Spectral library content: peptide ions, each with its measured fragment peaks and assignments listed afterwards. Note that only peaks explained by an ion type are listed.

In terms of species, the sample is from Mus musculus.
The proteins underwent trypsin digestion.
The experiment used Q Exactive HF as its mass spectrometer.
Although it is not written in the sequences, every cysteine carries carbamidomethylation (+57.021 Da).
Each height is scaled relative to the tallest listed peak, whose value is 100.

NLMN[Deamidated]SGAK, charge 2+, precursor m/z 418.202
m=104.0529 h=11 = M immonium
m=129.1021 h=72 = y(1)-H2O
m=130.0862 h=28 = y(1)-NH3
m=147.1125 h=55 = y(1)
m=200.1390 h=100 = a(2)
m=201.1228 h=12 = y(2)-NH3
m=218.1497 h=9 = y(2)
m=228.1336 h=13 = b(2)
m=275.1705 h=12 = y(3)
m=331.1236 h=9 = int N[Deamidated]SGA
m=362.2029 h=33 = y(4)
m=477.2285 h=25 = y(5)
m=608.2679 h=55 = y(6)
m=721.3537 h=6 = y(7)
Confidence in the match: 99%

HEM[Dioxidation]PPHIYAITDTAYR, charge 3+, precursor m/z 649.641
m=110.0715 h=100 = H immonium
m=136.0758 h=25 = Y immonium
m=175.1190 h=17 = y(1)
m=239.1147 h=3 = a(2)
m=249.1597 h=7 = int IY-CO
m=267.1109 h=7 = b(2)
m=277.1550 h=7 = int IY
m=381.1549 h=99 = b(6)^2+
m=412.1296 h=6 = b(3)-H2O
m=430.1407 h=12 = b(3)
m=437.6978 h=32 = b(7)^2+
m=510.2662 h=27 = y(4)
m=519.2281 h=20 = b(8)^2+
m=527.1915 h=6 = b(4)
m=554.7479 h=26 = b(9)^2+
m=596.2467 h=3 = a(5)
m=624.2454 h=25 = b(5)
m=726.3424 h=27 = y(6)
m=733.3035 h=4 = a(6)
m=761.3016 h=24 = b(6)
m=839.4265 h=23 = y(7)
m=910.4609 h=26 = y(8)
m=1073.5256 h=53 = y(9)
Confidence in the match: 90%